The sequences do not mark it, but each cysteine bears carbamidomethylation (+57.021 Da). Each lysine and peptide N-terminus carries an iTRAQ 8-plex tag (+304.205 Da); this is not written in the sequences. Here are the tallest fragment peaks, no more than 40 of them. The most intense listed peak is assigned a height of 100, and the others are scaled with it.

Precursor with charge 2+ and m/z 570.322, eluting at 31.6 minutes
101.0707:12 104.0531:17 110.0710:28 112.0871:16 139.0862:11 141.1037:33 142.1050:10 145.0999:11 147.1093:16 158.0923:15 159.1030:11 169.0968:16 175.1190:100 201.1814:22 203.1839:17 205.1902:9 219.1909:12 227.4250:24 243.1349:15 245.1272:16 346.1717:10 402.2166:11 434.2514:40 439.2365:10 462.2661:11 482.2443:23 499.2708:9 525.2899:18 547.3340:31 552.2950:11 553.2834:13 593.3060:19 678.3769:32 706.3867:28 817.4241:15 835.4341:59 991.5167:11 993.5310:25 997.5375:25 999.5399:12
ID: ELMVTSR
Match probability: 90%
Other candidates: none
Modified residues: only the fixed ones; Elemental formula: C41[13C]7H86N13[15N]O15S; Matched intensity: 41%; Backbone bonds with an ion: 4 of 6; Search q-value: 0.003; Source protein: FRY like transcription coactivator (FRYL, A0A452EB60)
Peak annotations:
immonium M 104.0531
immonium R-NH3 112.0871
y1-NH3 158.0923
y1 175.1190
y2-NH3 245.1272
y3-NH3 346.1717
b1 434.2514
y4 462.2661
b2 547.3340
y5 593.3060
b3 678.3769
y6 706.3867

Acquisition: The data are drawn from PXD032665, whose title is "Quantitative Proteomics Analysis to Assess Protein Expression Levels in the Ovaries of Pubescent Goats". Origin (species): Capra hircus. Sample conditions: strain: Anhui white goat; material: ovary; itraq mix: prepubertal and pubertal ovaries. The peptides come from proteins digested with trypsin. Note that the instrument was Q Exactive HF.